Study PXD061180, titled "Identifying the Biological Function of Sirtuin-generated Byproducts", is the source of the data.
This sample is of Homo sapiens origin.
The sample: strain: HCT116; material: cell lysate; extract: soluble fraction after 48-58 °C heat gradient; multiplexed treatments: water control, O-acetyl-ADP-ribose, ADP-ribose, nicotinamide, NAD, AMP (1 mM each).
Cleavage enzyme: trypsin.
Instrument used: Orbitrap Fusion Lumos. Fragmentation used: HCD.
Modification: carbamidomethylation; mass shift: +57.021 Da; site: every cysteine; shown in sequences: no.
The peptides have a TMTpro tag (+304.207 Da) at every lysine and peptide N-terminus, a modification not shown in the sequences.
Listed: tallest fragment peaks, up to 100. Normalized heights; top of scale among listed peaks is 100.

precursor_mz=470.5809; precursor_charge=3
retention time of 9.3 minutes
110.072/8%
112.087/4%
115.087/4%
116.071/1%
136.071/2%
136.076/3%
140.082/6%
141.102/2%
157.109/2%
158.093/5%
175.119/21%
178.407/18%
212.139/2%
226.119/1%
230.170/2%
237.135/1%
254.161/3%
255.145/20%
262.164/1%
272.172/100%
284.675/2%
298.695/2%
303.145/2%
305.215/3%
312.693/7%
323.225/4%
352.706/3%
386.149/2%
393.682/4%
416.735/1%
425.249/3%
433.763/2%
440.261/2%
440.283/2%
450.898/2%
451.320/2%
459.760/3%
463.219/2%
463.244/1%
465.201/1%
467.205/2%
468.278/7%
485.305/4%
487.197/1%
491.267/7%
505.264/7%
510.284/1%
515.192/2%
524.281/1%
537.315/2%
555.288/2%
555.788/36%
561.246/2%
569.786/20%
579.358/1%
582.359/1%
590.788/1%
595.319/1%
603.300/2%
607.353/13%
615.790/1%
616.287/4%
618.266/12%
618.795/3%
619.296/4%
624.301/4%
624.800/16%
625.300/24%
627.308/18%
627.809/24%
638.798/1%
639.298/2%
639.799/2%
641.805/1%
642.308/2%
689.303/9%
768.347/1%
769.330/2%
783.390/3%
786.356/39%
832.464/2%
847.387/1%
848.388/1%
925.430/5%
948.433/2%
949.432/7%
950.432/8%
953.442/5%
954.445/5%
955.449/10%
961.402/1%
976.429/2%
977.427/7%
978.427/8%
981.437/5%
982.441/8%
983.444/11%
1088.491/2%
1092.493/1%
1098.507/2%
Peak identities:
175.119,y1
272.172,y2
561.246,y4
618.266,y5
689.303,y6
786.356,y7
393.682,y7^2
468.278,b1
312.693,b2^2
425.249,b5^2
505.264,b6^2
569.786,b7^2
157.109,y1-18
158.093,y1-17
254.161,y2-18
255.145,y2-17
768.347,y7-18
769.330,y7-17
925.430,y8-17
463.219,y8-17^2
607.353,b2-17
352.706,b3-17^2
832.464,b5-17
416.735,b5-17^2
440.283,a1
226.119,int PAG
386.149,int PAGC
515.192,int PAGCE
112.087,R-17 immonium
136.076,Y immonium
305.215,whole tag
Leading candidate: YRPAGCEPR
Confidence: almost certain, 99%
Molecular formula: C54[13C]7H97N17[15N]2O17S
Cleavages seen: 8 of 8
Neutral mass: 1408.721 Da
Stretches of unproven order: none